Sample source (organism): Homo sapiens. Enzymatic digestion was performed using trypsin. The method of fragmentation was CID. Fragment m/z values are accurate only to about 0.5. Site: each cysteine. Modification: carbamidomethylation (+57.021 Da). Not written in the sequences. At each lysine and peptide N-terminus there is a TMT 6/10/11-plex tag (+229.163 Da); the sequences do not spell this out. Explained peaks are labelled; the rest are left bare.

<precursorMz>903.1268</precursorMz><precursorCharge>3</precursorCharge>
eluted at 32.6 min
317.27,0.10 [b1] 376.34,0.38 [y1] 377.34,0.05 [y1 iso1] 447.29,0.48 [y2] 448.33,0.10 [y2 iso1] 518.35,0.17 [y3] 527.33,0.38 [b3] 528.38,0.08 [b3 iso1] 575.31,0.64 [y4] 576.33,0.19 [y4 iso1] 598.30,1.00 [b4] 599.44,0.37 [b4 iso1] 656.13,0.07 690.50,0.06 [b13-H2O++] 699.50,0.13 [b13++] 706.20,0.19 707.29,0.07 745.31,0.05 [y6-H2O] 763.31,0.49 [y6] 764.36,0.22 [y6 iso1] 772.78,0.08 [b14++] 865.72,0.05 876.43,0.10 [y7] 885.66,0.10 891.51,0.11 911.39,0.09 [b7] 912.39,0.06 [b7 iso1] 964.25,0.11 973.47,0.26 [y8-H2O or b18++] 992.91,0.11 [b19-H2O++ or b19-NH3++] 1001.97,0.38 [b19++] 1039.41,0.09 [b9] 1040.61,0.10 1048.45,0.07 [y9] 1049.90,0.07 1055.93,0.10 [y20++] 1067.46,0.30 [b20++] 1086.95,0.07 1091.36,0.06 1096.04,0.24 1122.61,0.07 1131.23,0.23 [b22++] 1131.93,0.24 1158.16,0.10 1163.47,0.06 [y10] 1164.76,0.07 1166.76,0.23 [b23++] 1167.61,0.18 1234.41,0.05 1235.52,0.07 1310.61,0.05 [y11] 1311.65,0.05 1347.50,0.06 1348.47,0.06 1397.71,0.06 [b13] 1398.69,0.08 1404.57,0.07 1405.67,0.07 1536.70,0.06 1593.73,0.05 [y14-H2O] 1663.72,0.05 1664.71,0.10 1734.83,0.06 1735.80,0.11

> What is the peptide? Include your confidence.
SPLAPSEGAGSDVFDGDLGMGAAK
Reliability: 99%
Lower-ranked matches: none

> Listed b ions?
b1, b3, b4, b7, b9, b13, b14, b19, b20, b22 and b23.

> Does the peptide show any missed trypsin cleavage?
Zero missed sites.

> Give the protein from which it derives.
Receptor tyrosine-protein kinase erbB-2 (ERBB2, P04626), residues 1073 to 1096.

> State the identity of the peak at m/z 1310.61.
The peak at m/z 1310.61 is the ion y11, which here means the last 11 residues (FDGDLGMGAAK), charge 1+.